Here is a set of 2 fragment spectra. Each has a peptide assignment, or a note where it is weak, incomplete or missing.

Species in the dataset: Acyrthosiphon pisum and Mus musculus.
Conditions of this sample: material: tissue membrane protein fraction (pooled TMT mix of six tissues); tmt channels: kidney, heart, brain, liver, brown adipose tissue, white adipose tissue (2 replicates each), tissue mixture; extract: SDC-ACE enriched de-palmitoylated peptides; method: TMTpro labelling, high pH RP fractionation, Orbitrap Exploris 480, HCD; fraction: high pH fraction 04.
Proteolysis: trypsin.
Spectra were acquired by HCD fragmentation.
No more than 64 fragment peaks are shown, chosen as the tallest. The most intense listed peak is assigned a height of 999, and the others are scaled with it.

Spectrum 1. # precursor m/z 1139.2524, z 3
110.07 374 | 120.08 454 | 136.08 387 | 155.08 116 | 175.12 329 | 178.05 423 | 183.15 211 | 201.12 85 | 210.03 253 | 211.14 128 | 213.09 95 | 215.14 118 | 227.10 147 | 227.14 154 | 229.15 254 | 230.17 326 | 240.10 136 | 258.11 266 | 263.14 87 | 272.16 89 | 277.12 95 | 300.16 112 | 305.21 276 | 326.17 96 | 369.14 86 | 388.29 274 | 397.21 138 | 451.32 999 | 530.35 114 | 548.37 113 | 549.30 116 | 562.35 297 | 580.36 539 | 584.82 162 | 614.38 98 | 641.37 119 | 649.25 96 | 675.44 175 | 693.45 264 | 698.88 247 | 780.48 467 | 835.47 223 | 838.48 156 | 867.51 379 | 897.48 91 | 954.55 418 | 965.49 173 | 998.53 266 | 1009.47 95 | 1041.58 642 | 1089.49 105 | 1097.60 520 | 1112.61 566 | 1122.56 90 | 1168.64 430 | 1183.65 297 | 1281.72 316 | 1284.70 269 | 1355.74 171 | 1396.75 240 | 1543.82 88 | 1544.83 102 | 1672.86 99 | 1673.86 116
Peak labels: imm(F) (120.08), imm(Y) (136.08), internal SL (201.12), internal EQ-H2O (240.10), internal EQ (258.11), internal YV (263.14), internal FE (277.12), internal ALD (300.16), whole tag (305.21), y1+ (451.32), b6++ (549.30), b2+ (562.35), y2+ (580.36), b7++ (584.82), b8++ (641.37), b3+ (675.44), y3+ (693.45), b9++ (698.88), y4+ (780.48), b4+ (835.47), y5+ (867.51), y6+ (954.55), b13++ (965.49), b5+ (998.53), y7+ (1041.58), b6+ (1097.60), y8+ (1112.61), b7+ (1168.64), y9+ (1183.65), b8+ (1281.72), y10+ (1284.70), y11+ (1355.74), b9+ (1396.75), b10+ (1543.82), b10+ isotope (1544.83), b11+ (1672.86), b11+ isotope (1673.86)
Likeliest peptide: EK[+304.2071]LC[+57.0215]YVALDFEQEMATAASSSSLEK[+304.2071] (confidence 80%); K[+304.2071]ELC[+57.0215]YVALDFEQEMATAASSSSLEK[+304.2071] (confidence 20%)
The peaks leave doubt about the order of one residue pair.

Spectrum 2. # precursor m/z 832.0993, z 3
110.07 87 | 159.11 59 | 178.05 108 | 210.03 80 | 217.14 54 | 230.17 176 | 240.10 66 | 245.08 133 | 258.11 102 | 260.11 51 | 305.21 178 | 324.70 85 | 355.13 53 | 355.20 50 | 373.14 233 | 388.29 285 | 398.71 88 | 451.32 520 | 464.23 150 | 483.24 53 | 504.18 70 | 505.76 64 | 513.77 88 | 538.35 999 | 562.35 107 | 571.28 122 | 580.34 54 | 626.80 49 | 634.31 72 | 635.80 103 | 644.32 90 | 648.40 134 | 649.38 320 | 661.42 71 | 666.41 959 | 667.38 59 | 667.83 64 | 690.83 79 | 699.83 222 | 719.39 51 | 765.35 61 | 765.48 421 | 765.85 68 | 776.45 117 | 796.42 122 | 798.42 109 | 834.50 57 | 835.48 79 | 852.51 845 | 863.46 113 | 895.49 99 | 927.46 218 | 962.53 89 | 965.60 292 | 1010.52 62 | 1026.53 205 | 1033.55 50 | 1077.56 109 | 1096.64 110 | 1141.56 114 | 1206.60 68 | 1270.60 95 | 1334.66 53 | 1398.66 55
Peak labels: internal EQ-H2O (240.10), internal DE (245.08), internal EQ (258.11), internal QM (260.11), whole tag (305.21), y3-H2O++ (324.70), internal DEQ-H2O (355.13), internal DEQ (373.14), y1+ (451.32), b5++ (464.23), internal DEQM (504.18), b6++ (513.77), y2+ (538.35), internal K[+304.2071]E (562.35), b7++ (571.28), b8-H2O++ (626.80), b8++ (635.80), y3-H2O+ (648.40), y3-NH3+ (649.38), internal K[+304.2071]EV (661.42), y3+ (666.41), b9-H2O++ (690.83), b9++ (699.83), b10++ (765.35), y4+ (765.48), b10++ isotope (765.85), internal K[+304.2071]EVD (776.45), b4+ (798.42), y5-H2O+ (834.50), y5-NH3+ (835.48), y5+ (852.51), b5-CH4SO+ (863.46), b5+ (927.46), b6-CH4SO+ (962.53), y6+ (965.60), b6+ (1026.53), b7-CH4SO+ (1077.56), y7+ (1096.64), b7+ (1141.56), b8-CH4SO+ (1206.60), b8+ (1270.60), b9-CH4SO+ (1334.66), b9+ (1398.66)
Likeliest peptide: M[+15.9949]SMK[+304.2071]EVDEQMLSVQSK[+304.2071] (confidence 70%); MSM[+15.9949]K[+304.2071]EVDEQMLSVQSK[+304.2071] (confidence 25%)
The doubt is over which residue is modified.
Protein: Tubulin beta-4A chain (Tubb4a, Q9D6F9)
Location: 321-336
Organism: Mus musculus